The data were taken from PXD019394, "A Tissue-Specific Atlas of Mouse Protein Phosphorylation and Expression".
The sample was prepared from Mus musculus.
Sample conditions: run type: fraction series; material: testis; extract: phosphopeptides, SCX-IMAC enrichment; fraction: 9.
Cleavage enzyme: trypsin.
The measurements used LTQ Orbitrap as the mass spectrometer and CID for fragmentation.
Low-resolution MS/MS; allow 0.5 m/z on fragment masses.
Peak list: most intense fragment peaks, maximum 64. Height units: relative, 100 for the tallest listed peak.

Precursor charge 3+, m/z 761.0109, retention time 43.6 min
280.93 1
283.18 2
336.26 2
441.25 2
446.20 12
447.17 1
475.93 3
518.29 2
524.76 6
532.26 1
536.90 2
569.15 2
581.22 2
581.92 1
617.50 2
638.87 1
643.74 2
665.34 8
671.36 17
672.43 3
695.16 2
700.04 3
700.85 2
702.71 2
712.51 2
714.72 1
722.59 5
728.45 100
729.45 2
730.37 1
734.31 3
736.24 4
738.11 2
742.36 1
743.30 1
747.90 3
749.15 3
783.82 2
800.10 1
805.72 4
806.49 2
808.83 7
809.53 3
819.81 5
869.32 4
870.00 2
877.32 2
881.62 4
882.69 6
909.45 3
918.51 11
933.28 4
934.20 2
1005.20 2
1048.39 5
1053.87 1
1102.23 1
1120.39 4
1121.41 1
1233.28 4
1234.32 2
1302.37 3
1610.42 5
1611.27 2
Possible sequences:
1) KMEEFPDQDIS(ph)PLPQPSSR (confidence 99%)
Precursor error: -1.1 ppm; Matched intensity: 69%; Bonds covered: 8 of 18; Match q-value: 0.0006; Protein: NFATC2-interacting protein (Nfatc2ip, O09130); Location: 181-199; Protein's organism: Mus musculus
Peak identities: {"y6++": 336.26, "y8++": 441.25, "y4+": 446.20, "y4+ isotope": 447.17, "y9-H3PO4++": 475.93, "y9++": 524.76, "b5+": 665.34, "y6+": 671.36, "y6+ isotope": 672.43, "prec-H3PO4+++": 728.45, "a6+": 734.31, "b12++": 749.15, "y14++": 808.83, "b15-H3PO4++": 869.32, "y8+": 881.62, "y15++": 882.69, "b15-H2O++": 909.45, "b15++": 918.51, "y9+": 1048.39, "b9+": 1120.39, "b9+ isotope": 1121.41, "b11-H3PO4+": 1302.37}